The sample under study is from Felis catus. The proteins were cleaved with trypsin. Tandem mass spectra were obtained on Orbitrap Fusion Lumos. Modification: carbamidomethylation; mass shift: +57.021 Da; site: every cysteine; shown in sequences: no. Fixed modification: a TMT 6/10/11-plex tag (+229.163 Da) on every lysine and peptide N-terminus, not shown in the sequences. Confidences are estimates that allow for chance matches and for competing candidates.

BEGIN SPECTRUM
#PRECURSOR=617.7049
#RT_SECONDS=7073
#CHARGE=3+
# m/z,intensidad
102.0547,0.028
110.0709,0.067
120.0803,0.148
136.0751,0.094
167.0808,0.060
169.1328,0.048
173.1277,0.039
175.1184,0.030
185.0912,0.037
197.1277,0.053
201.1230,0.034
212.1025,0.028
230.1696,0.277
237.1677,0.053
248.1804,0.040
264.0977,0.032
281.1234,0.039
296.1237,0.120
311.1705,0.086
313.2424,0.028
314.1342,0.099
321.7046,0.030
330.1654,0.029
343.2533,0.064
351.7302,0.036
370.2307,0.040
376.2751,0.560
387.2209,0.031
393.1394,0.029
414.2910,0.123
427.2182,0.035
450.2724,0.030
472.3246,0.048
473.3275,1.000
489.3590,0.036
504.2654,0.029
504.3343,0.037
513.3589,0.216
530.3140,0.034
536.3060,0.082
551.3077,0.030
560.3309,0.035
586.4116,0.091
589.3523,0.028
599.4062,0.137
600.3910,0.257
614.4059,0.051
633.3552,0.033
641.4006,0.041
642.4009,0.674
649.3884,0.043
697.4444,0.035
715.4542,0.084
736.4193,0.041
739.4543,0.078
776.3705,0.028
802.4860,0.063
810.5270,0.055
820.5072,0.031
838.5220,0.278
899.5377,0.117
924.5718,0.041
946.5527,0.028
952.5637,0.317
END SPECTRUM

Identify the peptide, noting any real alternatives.
IAVEPVNPSELPK, 99%

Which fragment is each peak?
imm(E) = 102.05 | int(PS-H2O) = 167.08 | int(PV-CO) = 169.13 | int(PS) = 185.09 | int(PV) = 197.13 | int(NP) = 212.10 | whole tag = 230.17 | y2²⁺ = 237.17 | int(PSE-H2O) = 296.12 | int(PVN) = 311.17 | int(PSE) = 314.13 | int(SEL) = 330.17 | b1 = 343.25 | y1 = 376.28 | b2 = 414.29 | int(PSEL) = 427.22 | y6²⁺ = 450.27 | y2 = 473.33 | b3 = 513.36 | y3 = 586.41 | a4 = 614.41 | b4 = 642.40 | y4-H2O = 697.44 | y4 = 715.45 | b5 = 739.45 | y5 = 802.49 | a6 = 810.53 | b6-H2O = 820.51 | b6 = 838.52 | y6 = 899.54 | a7 = 924.57 | b7 = 952.56

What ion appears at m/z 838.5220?
The peak at m/z 838.5220 comes from b6, that is, the first 6 residues (IAVEPV), charge 1+.